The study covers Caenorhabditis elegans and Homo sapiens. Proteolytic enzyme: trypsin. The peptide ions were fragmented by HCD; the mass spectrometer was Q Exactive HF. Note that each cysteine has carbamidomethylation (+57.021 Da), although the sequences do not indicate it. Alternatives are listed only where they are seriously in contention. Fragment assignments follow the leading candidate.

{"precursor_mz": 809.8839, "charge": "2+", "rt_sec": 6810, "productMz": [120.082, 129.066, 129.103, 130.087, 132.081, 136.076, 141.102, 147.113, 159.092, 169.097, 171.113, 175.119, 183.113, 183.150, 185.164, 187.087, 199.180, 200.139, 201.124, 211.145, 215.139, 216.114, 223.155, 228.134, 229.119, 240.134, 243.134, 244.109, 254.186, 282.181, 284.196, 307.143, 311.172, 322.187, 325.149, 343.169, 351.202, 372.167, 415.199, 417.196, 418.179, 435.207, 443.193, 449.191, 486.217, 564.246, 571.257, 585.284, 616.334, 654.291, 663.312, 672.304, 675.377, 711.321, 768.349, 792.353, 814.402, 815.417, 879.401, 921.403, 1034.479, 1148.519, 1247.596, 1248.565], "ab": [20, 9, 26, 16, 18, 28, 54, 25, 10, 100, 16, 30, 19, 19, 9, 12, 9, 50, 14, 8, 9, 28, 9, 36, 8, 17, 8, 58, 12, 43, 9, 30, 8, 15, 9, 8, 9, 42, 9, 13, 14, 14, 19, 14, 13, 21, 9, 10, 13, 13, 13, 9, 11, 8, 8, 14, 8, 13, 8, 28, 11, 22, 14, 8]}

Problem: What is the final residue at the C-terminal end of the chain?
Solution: That is lysine (K).

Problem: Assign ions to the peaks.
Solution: y1 (147.113) | y2 (307.143) | y3 (435.207) | y4 (564.246) | y5 (663.312) | y6 (792.353) | y7 (921.403) | y8 (1034.479) | y9 (1148.519) | y10 (1247.596) | b2 (244.109) | b3 (372.167) | b5 (585.284) | y1-H2O (129.103) | y1-NH3 (130.087) | y3-NH3 (418.179) | a2 (216.114) | NIEE internal (486.217) | imm W (159.092)

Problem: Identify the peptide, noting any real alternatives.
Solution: GWQVNIEEVEQCK (confidence 0.99)

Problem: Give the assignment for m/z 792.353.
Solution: The ion y6 accounts for m/z 792.353: the last 6 residues (EVEQCK), charge 1+.

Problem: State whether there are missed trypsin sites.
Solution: No missed cleavages.

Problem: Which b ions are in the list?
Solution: b2, b3 and b5.